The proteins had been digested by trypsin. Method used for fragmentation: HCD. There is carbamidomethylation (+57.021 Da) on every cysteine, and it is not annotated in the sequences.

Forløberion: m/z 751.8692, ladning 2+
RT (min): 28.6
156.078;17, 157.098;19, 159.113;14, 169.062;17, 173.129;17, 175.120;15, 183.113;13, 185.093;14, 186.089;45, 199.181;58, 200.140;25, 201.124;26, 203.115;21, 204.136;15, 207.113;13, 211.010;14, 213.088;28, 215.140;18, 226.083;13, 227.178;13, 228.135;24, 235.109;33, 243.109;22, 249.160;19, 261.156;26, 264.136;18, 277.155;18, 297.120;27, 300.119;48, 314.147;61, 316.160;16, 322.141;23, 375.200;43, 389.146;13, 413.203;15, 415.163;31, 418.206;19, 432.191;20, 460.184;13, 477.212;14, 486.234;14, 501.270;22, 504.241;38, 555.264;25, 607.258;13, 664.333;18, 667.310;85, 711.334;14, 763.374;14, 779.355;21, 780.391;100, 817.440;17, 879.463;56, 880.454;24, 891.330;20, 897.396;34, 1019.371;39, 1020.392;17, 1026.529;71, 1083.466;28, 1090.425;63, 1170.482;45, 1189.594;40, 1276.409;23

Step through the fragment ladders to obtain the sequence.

In neutral form, the 2+ precursor at m/z 751.8692 has a mass of 1501.724 Da.

Take water plus a proton (19.018) as the start and read the y series from the C-terminus:
y2 261.156: +242.138 = possibly E + L/I, or K + N (order not shown)
y3 375.200: +114.044 = N
y4 504.241: +129.041 = E
y5 667.310: +163.069 = Y
y6 780.391: +113.081 = L/I
y7 879.463: +99.072 = V
y8 1026.529: +147.066 = F
y9 1189.594: +163.065 = Y
From the last y ion to the whole peptide (MH+): 313.14 = a gap, left open

Series: b; read from: N-terminus; start: a proton (1.007):
b2 186.089: +185.082 = possibly A + N, or G + Q (order not shown)
b3 314.147: +128.058 = Q
b4 477.212: +163.065 = Y

Together the steps give <gap 185.082>QYFVLYEN<gap 242.138>, with each open stretch written as its mass. L = Leu or Ile.

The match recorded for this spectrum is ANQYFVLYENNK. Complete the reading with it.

Gap 185.082 -> AN (185.080)
Gap 242.138 -> NK (242.138)
Whole peptide: calculated 1501.720 Da, measured 1501.724.

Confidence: 99%
What each peak is:
- 780.391: y6+
- 667.310: y5+
- 1026.529: y8+
- 314.147: b3+
- 879.463: y7+
- 186.089: b2+
- 375.200: y3+
- 1189.594: y9+
- 504.241: y4+
- 297.120: b3-NH3+
- 261.156: y2+
- 169.062: b2-NH3+
- 763.374: y6-NH3+
- 486.234: y4-H2O+
- 477.212: b4+
- 460.184: b4-NH3+
- 607.258: b5-NH3+